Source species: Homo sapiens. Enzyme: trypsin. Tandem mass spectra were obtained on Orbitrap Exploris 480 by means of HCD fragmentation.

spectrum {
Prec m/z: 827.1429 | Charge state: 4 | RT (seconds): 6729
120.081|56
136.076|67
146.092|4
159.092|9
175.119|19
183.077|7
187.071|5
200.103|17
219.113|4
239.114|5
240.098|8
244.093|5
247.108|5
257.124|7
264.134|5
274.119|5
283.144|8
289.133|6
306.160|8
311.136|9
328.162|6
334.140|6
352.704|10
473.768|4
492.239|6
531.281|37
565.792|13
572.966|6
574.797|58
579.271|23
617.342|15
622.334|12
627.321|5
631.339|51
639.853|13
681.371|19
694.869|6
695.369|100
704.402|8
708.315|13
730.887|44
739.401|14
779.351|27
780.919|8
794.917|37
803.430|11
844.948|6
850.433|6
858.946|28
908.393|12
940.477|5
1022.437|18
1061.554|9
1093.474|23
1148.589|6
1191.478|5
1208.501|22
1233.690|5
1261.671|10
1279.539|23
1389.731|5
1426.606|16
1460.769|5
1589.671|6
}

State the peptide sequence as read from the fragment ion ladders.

With a charge of 4+, the precursor at m/z 827.1429 amounts to 3304.542 Da as a neutral molecule.

Starting from water plus a proton (19.018), the y series reads from the C-terminus:
y1 175.119: +156.101 = R
y2 306.160: +131.041 = M
y3 492.239: +186.079 = W
y4 579.271: +87.032 = S
y5 708.315: +129.044 = E
y6 779.351: +71.036 = A
y7 908.393: +129.042 = E
y8 1022.437: +114.044 = N
y9 1093.474: +71.037 = A
y10 1208.501: +115.027 = D
y11 1279.539: +71.038 = A
y12 1426.606: +147.067 = F
y13 1589.671: +163.065 = Y
Subtract the last y ion from the whole peptide (MH+): 1715.88 = an unread stretch

From the N-terminus, the b series, with one proton (1.007) as its origin:
b? 704.402: +703.395 = an unread stretch
b? 1061.554: +357.152 = an unread stretch
b? 1148.589: +87.035 = S
b? 1261.671: +113.082 = L/I
b? 1389.731: +128.060 = Q
b? 1460.769: +71.038 = A

Given the precursor mass, the b ion at 1460.769 and the y ion at 1589.671 break bonds that are 256.12 apart: possibly Q + Q

What the steps support is [gap 703.395][gap 357.152]SLQA[gap 256.12]YFADANEAESWMR; they leave the rest open. Leu and Ile weigh the same, so both are written L.

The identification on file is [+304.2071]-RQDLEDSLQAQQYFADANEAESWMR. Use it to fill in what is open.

703.395 Da is [+304.2071]-RQD, whose residues add up to 703.394.
357.152 Da is LED, whose residues add up to 357.154.
256.12 Da is QQ, whose residues add up to 256.117.
Peptide mass: 3304.538 Da (calculated).

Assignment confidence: 99%
Identified fragments: y1 (175.119) | y2 (306.160) | y3 (492.239) | y4 (579.271) | y5 (708.315) | y6 (779.351) | y7 (908.393) | y8 (1022.437) | y9 (1093.474) | y10 (1208.501) | y11 (1279.539) | y12 (1426.606) | y13 (1589.671) | b3 (704.402) | b3++ (352.704) | b5++ (473.768) | b6 (1061.554) | b6++ (531.281) | b7 (1148.589) | b7++ (574.797) | b8 (1261.671) | b8++ (631.339) | b9 (1389.731) | b9++ (695.369) | b10 (1460.769) | b10++ (730.887) | b11++ (794.917) | b12++ (858.946) | b13++ (940.477) | y2-NH3 (289.133) | y10-NH3 (1191.478) | b7-H2O++ (565.792) | b8-H2O++ (622.334) | b12-NH3++ (850.433) | int. AD (187.071) | int. QA (200.103) | int. FA (219.113) | int. QD (244.093) | int. QQ (257.124) | int. SW (274.119) | int. QAQ (328.162) | int. FAD (334.140) | immonium F (120.081) | immonium Y (136.076) | immonium W (159.092)